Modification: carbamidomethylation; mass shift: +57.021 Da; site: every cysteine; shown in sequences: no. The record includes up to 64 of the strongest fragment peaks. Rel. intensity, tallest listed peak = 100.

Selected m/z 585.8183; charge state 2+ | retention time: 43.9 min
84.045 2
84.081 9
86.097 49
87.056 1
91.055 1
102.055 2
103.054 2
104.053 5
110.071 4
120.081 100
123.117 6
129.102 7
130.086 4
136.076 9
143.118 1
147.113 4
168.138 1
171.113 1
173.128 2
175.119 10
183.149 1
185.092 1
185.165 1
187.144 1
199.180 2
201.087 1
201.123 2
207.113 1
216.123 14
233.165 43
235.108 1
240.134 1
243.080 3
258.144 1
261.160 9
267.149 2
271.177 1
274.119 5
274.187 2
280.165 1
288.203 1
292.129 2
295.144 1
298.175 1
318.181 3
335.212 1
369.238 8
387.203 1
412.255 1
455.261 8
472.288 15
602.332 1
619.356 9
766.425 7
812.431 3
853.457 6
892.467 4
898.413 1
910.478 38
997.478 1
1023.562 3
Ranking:
- FLGSFFPSLR, probability 99%
Mods: none | Theoretical neutral mass: 1169.6233 Da | Bonds covered: 8 of 9 | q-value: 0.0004 | Source protein: Prodrug activation and resistance esterase (PF3D7_0709700, Q8IBZ2) | Position in protein: 235-244 | Protein's organism: Plasmodium falciparum | Precursor neutral mass: 1169.622 Da
Ion assignments:
mz,ion
120.081,imm(F)
86.097,imm(L/I)
233.165,a2
910.478,y8
472.288,y4
175.119,y1
619.356,y5
261.160,b2
455.261,y4-NH3
766.425,y6
853.457,y7
274.119,internal GSF-H2O
892.467,y8-H2O
1023.562,y9
318.181,b3
292.129,internal GSF
201.123,internal SL
173.128,internal SL-CO
267.149,internal FF-CO
171.113,internal LG
235.108,internal SF
240.134,internal LGS-H2O
280.165,internal PSL-H2O
387.203,b4-H2O
602.332,y5-NH3
185.092,internal PS
207.113,internal SF-CO
295.144,internal FF
258.144,internal LGS
143.118,internal LG-CO
271.177,y2-NH3
288.203,y2
298.175,internal PSL

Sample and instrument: Sample origin: Plasmodium falciparum 3D7. Digestion was done with trypsin. The data come from Q Exactive.